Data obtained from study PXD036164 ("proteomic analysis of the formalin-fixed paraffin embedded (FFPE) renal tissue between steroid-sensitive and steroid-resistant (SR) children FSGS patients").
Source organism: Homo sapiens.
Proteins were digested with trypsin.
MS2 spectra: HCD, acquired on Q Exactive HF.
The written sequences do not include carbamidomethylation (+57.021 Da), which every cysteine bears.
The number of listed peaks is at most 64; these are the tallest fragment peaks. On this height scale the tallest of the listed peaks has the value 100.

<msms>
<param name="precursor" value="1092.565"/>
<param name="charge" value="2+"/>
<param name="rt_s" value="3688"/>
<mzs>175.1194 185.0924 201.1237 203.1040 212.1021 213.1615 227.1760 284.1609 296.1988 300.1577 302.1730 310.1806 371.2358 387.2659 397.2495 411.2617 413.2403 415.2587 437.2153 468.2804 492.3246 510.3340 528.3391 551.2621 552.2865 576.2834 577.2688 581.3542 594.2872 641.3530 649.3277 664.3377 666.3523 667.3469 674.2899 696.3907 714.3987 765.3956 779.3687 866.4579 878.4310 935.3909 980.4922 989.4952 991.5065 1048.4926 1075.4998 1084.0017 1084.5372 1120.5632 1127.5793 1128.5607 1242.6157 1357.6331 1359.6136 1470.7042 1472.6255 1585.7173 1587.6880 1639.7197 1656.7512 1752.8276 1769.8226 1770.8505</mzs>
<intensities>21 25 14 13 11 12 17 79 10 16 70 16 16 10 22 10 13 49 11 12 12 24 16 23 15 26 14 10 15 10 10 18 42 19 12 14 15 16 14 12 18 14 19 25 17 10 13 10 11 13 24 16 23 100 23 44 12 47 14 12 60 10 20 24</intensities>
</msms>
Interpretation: TTVLLADIN(deam)DFNTVNEIYK [high]
Chemical formula: C98H154N22O34
Calculated monoisotopic mass: 2183.0998 Da
Bonds covered: 13 of 18
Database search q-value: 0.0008
Source protein: 2-iminobutanoate/2-iminopropanoate deaminase (RIDA, P52758)
Position in protein: 79-97
Species: Homo sapiens
Observed mass: 2183.115 Da
Order not shown by the fragments: T13-V14, N15-I17, Y18-K19
Marked peaks: 185.0924 [b2-H2O], 201.1237 [internal-TV], 203.1040 [b2], 213.1615 [internal-VL], 227.1760 [internal-LL], 284.1609 [b3-H2O], 300.1577 [internal-LAD], 302.1730 [b3], 310.1806 [y2], 397.2495 [b4-H2O], 413.2403 [internal-LLAD], 415.2587 [b4], 510.3340 [b5-H2O], 528.3391 [b5], 581.3542 [b6-H2O], 649.3277 [y5-NH3], 666.3523 [y5], 696.3907 [b7-H2O], 714.3987 [b7], 866.4579 [y7], 980.4922 [y8], 991.5065 [y17²⁺], 1127.5793 [y9], 1242.6157 [y10], 1357.6331 [y11], 1470.7042 [y12], 1585.7173 [y13], 1639.7197 [y14-NH3], 1656.7512 [y14], 1752.8276 [y15-NH3]